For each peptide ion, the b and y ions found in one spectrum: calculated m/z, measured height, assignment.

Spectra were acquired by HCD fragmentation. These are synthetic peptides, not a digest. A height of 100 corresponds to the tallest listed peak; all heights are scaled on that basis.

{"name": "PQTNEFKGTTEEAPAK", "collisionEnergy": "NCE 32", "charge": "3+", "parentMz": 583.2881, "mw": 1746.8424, "productMz": [147.113,218.150,226.119,315.203,327.166,386.240,441.209,515.282,516.272,570.252,589.806,617.291,644.325,681.812,711.349,717.320,717.331,745.373,761.873,825.902,846.420,903.442,1031.537], "RelativeIntensity": [41,11,77,100,20,30,8,21,16,31,20,9,19,25,17,31,31,33,99,34,27,95,16], "ion": ["y1","y2","b2","y3","b3","y4","b4","y5","y10 2+","b5","y11 2+","b11 2+","y6","b12 2+","y13 2+","b6","b13 2+","y7","y14 2+","y15 2+","y8","y9","y10"]}

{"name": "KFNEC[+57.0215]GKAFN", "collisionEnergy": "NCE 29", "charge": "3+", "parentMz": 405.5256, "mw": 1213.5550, "productMz": [133.061,240.134,276.171,340.147,390.214,468.224,479.261,519.256,536.283,541.758,679.287,696.313,864.403], "RelativeIntensity": [94,12,15,9,38,24,19,84,100,10,12,8,9], "ion": ["y1","y4 2+","b2","b5 2+","b3","b8 2+","y4","b4","y5","b9 2+","b5","y6","b7"]}

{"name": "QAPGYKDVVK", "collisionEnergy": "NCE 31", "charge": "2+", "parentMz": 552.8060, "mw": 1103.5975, "productMz": [147.113,200.103,246.181,297.156,345.250,404.732,453.258,460.277,479.753,488.777,517.241,588.372,751.435,808.456,859.431,905.509,958.499,976.546], "RelativeIntensity": [25,21,6,2,8,2,100,6,1,7,1,6,5,14,1,88,3,3], "ion": ["y1","b2","y2","b3","y3","y7 2+","y8 2+","y4","b9 2+","y9 2+","b5","y5","y6","y7","b8","y8","b9","y9"]}

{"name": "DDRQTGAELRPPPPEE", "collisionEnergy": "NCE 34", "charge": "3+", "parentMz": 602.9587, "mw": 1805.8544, "productMz": [148.060,231.061,258.114,308.638,337.149,372.667,374.156,387.162,471.209,515.221,568.261,571.781,616.269,620.307,665.314,668.834,673.290,717.360,744.327,765.887,821.415,830.408,873.370,934.499,986.454], "RelativeIntensity": [27,1,1,2,3,3,5,2,7,2,2,100,2,21,4,5,3,9,4,1,3,25,7,2,2], "ion": ["y1","b2","b4 2+","b5 2+","b6 2+","b7 2+","y3","b3","y4","b4","y5","b10 2+","b5","b11 2+","y6","b12 2+","b6","b13 2+","b7","b14 2+","y7","b15 2+","b8","y8","b9"]}